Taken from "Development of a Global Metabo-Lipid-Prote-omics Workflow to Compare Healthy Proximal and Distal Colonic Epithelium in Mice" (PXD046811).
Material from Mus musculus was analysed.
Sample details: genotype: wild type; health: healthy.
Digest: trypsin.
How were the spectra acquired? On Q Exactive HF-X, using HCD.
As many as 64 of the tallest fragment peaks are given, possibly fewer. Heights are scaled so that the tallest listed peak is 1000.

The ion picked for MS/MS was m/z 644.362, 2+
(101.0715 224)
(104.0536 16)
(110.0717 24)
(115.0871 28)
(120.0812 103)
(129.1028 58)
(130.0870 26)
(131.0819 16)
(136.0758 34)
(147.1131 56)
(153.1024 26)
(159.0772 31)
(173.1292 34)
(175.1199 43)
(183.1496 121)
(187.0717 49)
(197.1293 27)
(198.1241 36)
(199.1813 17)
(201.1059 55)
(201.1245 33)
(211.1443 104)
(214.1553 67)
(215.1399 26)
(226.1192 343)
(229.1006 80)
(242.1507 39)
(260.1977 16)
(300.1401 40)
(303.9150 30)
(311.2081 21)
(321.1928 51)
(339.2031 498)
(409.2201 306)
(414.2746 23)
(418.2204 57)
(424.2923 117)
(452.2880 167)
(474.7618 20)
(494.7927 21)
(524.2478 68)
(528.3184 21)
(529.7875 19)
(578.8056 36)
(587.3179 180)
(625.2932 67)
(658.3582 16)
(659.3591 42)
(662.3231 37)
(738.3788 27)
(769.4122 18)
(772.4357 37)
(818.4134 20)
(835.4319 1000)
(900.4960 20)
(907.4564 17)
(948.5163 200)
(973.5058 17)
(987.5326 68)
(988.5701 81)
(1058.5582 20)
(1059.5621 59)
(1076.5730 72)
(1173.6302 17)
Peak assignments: 147.11 -> y1 +K; 260.20 -> y2 +I; 988.57 -> y9; 494.79 -> y9^2; 229.10 -> b2 +PM; 300.14 -> b3 +A; 129.10 -> y1-H2O; 130.09 -> y1-NH3; 1173.63 -> y11-NH3; 587.32 -> y11-NH3^2; 201.11 -> a2; 104.05 -> M immonium; 136.08 -> Y immonium
Putative IDs:
  PMAPGNYLIAIK (very low)
  PIAGLVATLSGC(+57.02)K with an M+1 precursor (very low)
The fragments do not clearly separate these candidates.
Neutral mass: 1286.709 Da